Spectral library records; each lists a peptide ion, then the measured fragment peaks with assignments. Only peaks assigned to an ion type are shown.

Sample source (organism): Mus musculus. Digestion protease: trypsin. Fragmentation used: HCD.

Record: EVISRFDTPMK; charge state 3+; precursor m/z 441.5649
101.108 6 K immonium
102.056 16 a1
104.053 9 M immonium
120.081 62 F immonium
129.103 82 y1-18
130.087 92 y1-17
147.113 100 y1
201.106 21 int. PM-28
201.124 72 a2
211.108 17 b2-18
229.101 14 int. PM
229.118 5 b2
244.141 8 int. SR
278.154 23 y2
357.225 8 int. ISR
375.206 50 y3
419.204 7 int. RFD
458.243 8 y4-18
476.255 30 y4
482.240 11 y8-18(2+)
491.245 64 y8(2+)
506.237 58 int. SRFD
538.783 6 y9-18(2+)
547.788 26 y9(2+)
567.328 5 b5-18
738.350 6 y6
829.422 8 b7-18
Confidence in the match: 99%

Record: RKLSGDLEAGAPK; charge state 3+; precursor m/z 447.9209
102.055 18 E immonium
112.087 7 R-17 immonium
129.103 100 y1-18
130.087 40 y1-17
147.113 58 y1
226.119 6 int. GAP
226.155 17 y2-18
244.166 75 y2
315.203 6 y3
329.187 13 b6(2+)
372.228 21 y4
443.261 20 y5
572.303 8 y6
639.356 6 b6-18
657.369 26 b6
Confidence in the match: 99%